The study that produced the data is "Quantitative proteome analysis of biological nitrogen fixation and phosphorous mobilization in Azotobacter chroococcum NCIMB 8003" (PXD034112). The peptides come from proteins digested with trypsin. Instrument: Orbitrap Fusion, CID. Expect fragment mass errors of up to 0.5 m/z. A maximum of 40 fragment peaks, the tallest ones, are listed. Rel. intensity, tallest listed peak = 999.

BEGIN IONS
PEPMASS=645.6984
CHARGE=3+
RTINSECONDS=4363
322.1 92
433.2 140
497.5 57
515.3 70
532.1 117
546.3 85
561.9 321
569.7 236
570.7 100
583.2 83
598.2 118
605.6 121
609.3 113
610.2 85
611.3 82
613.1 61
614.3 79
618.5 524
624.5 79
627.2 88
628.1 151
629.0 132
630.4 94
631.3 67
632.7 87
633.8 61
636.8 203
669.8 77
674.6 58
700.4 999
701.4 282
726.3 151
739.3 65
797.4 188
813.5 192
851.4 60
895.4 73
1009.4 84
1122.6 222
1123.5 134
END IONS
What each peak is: 700.4 (y7), 618.5 (b13^2+), 561.9 (b12^2+), 701.4 (y7 isotope), 569.7 (y11^2+), 1122.6 (b12), 813.5 (y8), 797.4 (b9), 726.3 (b8 or y14^2+), 433.2 (y4), 1123.5 (b12 isotope), 605.6 (y12^2+), 598.2 (b7), 609.3 (b13-H2O^2+), 322.1 (y6^2+), 546.3 (y5), 1009.4 (b11)
Suggested sequence: AVADAGIQAPDLLGPLSQAK [highly likely, 90%]
Chemical formula: C85H143N23O28
Monoisotopic mass: 1934.0473 Da
Precursor error: +13.5 ppm